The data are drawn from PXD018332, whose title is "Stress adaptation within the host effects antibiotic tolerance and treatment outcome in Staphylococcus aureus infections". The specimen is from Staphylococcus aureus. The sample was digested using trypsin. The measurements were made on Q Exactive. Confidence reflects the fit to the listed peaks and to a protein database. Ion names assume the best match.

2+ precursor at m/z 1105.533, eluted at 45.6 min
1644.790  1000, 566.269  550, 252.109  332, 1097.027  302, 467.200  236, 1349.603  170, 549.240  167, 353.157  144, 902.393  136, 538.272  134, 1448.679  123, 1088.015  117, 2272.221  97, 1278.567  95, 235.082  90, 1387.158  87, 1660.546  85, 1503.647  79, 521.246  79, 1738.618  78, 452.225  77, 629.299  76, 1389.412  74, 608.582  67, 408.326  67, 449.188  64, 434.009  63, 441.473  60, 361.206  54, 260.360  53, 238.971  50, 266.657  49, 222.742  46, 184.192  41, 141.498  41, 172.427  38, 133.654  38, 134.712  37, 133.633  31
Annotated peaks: 629.299 y5, 902.393 y8, 1278.567 y11, 1349.603 y12, 1448.679 y13, 1644.790 y15, 252.109 b2, 353.157 b3, 467.200 b4, 566.269 b5, 235.082 b2-NH3, 449.188 b4-H2O, 549.240 b5-NH3, 538.272 a5, 1097.027 p-NH3^2, 452.225 HTNV internal
Rank 1: NHTNVPVVAYNVSGEYSMTK
Confidence in the match: 0.90
Also possible: -
Formula: C96H148N26O32S | Calculated mass: 2209.0474 Da | Share of listed intensity explained: 72% | Cleavages seen: 9 of 19 | Order taken from the database: N1-H2, P6-V7, Y10-V12, S13-E15, Y16-K20